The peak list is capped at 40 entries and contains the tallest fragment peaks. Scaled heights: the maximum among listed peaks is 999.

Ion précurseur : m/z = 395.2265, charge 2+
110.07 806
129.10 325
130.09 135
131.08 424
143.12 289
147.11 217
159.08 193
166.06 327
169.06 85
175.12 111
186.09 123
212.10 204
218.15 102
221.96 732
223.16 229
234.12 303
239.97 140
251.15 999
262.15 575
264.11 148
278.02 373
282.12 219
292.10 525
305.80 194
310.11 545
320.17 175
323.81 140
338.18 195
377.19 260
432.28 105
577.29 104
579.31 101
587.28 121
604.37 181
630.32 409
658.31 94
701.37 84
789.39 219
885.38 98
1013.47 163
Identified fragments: 147.11 y_1 +K, 218.15 y_2 +A, 432.28 y_4 +TL, 604.37 y_6 +AT, 186.09 b_2 +AN, 129.10 y_1-H2O, 130.09 y_1-NH3, 169.06 b_2-NH3
Interpretation: ANATTLAK (confidence 90%)
Molecular formula: C33H60N10O12
Monoisotopic mass: 788.4392 Da
Precursor error: -1.0 ppm
Share of listed intensity explained: 12%
Bond coverage: 4 of 7
Observed mass: 788.438 Da
Residues the ladder does not order: A1-N2, A3-T4, T5-L6

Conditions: Cleavage enzyme: trypsin. Processing: isotope clusters collapsed and converted to charge 1; other peaks left as measured.